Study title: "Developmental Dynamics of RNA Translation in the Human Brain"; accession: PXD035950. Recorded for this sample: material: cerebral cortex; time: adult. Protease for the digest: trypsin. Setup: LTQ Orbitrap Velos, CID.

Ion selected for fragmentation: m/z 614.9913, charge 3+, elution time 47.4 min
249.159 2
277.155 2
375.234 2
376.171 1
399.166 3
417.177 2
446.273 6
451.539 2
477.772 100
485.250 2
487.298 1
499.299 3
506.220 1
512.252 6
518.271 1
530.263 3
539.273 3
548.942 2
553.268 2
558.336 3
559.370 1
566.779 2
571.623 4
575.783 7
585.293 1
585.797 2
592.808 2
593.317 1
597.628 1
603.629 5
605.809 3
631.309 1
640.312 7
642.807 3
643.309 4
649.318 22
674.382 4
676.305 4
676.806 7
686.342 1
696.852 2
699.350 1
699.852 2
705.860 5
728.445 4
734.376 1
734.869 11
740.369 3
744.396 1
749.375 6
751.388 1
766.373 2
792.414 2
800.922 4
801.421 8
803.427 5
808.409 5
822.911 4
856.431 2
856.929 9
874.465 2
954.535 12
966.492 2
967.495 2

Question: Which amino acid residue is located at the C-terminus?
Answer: Arginine (R).

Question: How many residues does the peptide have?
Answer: The peptide has 16 residues.

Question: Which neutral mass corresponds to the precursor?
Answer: 1841.952 Da, from (m/z − 1.00728) × 3.

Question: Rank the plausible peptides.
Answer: LEVERDNLAQ(deam)DLATVR, probability 99%

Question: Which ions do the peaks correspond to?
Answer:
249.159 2 unassigned
277.155 2 unassigned
375.234 2 y3
376.171 1 unassigned
399.166 3 unassigned
417.177 2 unassigned
446.273 6 y4
451.539 2 unassigned
477.772 100 unassigned
485.250 2 b8^2+
487.298 1 unassigned
499.299 3 unassigned
506.220 1 unassigned
512.252 6 unassigned
518.271 1 unassigned
530.263 3 unassigned
539.273 3 unassigned
548.942 2 unassigned
553.268 2 unassigned
558.336 3 unassigned
559.370 1 unassigned
566.779 2 unassigned
571.623 4 unassigned
575.783 7 unassigned
585.293 1 b10^2+
585.797 2 b10^2+ M+1
592.808 2 unassigned
593.317 1 unassigned
597.628 1 unassigned
603.629 5 unassigned
605.809 3 unassigned
631.309 1 unassigned
640.312 7 unassigned
642.807 3 b11^2+
643.309 4 b11^2+ M+1
649.318 22 unassigned
674.382 4 y6
676.305 4 unassigned
676.806 7 unassigned
686.342 1 unassigned
696.852 2 unassigned
699.350 1 b12^2+
699.852 2 b12^2+ M+1
705.860 5 unassigned
728.445 4 unassigned
734.376 1 unassigned
734.869 11 b13^2+
740.369 3 unassigned
744.396 1 unassigned
749.375 6 unassigned
751.388 1 y13^2+
766.373 2 unassigned
792.414 2 y14-17^2+
800.922 4 y14^2+
801.421 8 y14^2+ M+1
803.427 5 y7
808.409 5 unassigned
822.911 4 unassigned
856.431 2 unassigned
856.929 9 y15-17^2+
874.465 2 y8
954.535 12 unassigned
966.492 2 unassigned
967.495 2 unassigned

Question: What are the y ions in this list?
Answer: y3, y4, y6, y7, y8, y13 and y14.

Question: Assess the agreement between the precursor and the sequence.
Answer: From the calculated m/z, 614.9900, an error of +2.0 ppm follows.

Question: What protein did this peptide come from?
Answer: Glial fibrillary acidic protein (GFAP, P14136), residues 137 to 152.